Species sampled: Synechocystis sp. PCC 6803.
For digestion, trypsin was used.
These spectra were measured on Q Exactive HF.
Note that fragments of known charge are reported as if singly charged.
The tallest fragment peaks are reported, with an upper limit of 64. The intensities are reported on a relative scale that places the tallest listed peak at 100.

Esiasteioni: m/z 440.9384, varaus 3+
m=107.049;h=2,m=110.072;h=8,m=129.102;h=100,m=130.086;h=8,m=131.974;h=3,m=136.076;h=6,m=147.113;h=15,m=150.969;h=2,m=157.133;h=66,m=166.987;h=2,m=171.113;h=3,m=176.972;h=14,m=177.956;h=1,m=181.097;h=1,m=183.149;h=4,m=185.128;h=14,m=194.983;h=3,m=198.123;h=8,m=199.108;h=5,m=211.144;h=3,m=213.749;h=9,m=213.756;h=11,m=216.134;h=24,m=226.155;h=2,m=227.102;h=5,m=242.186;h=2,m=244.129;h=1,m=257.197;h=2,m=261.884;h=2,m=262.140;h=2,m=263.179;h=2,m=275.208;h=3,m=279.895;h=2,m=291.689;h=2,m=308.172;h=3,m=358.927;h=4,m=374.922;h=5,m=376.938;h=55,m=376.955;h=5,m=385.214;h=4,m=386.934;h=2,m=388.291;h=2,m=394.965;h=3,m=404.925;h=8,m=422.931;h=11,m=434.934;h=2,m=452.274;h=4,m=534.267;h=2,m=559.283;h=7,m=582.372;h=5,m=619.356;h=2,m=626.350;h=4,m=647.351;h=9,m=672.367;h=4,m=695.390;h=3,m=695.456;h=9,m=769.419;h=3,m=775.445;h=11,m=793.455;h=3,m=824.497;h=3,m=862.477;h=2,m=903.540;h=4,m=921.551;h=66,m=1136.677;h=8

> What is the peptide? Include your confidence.
ALSKPELGHLKK
Reliability: 99%

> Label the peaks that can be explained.
147.113 [y1]; 275.208 [y2]; 388.291 [y3]; 263.179 [y4(2+)]; 582.372 [y5]; 291.689 [y5(2+)]; 695.456 [y6]; 824.497 [y7]; 921.551 [y8]; 1136.677 [y10]; 185.128 [b2]; 626.350 [b6]; 129.102 [y1-18]; 130.086 [y1-17]; 257.197 [y2-18]; 903.540 [y8-18]; 452.274 [y8-18(2+)]; 157.133 [a2]; 434.934 [parent-18(3+)]; 308.172 [internal-LGH]; 534.267 [internal-PELGH]; 647.351 [internal-PELGHL]; 110.072 [imm H]

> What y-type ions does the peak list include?
y1, y2, y3, y4, y5, y6, y7, y8 and y10.